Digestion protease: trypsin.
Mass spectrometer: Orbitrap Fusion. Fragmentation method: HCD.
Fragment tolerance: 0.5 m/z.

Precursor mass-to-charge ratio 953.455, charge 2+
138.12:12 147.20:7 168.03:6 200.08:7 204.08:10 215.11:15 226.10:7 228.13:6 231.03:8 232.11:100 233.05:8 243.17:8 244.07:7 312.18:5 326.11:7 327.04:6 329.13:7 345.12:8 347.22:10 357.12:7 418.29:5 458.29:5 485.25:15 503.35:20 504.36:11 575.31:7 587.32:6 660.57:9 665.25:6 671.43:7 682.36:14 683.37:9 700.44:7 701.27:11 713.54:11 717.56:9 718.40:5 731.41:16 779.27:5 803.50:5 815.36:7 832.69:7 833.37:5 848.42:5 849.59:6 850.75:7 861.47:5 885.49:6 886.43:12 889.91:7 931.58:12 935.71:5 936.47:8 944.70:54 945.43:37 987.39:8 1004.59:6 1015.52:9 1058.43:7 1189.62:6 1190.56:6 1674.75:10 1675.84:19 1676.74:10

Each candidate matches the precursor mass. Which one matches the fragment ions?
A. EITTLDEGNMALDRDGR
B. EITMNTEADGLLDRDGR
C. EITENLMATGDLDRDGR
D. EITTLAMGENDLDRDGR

Choice C (EITENLMATGDLDRDGR). The b and y ion matches total 7 for A, 8 for B, 12 for C and 7 for D.

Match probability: 0.99
Labelled peaks: 232.11 y2; 347.22 y3; 503.35 y4; 731.41 y6; 1004.59 y9; 660.57 y12²⁺; 717.56 y13²⁺; 243.17 b2; 587.32 b5; 700.44 b6; 1674.75 b15; 329.13 y3-H2O; 485.25 y4-H2O; 886.43 y8-NH3; 987.39 y9-NH3; 1058.43 y10-NH3; 1189.62 y11-NH3; 226.10 b2-NH3; 326.11 b3-H2O; 682.36 b6-H2O; 803.50 a7; 215.11 a2 or y2-NH3; 944.70 prec-H2O²⁺; 945.43 prec-NH3²⁺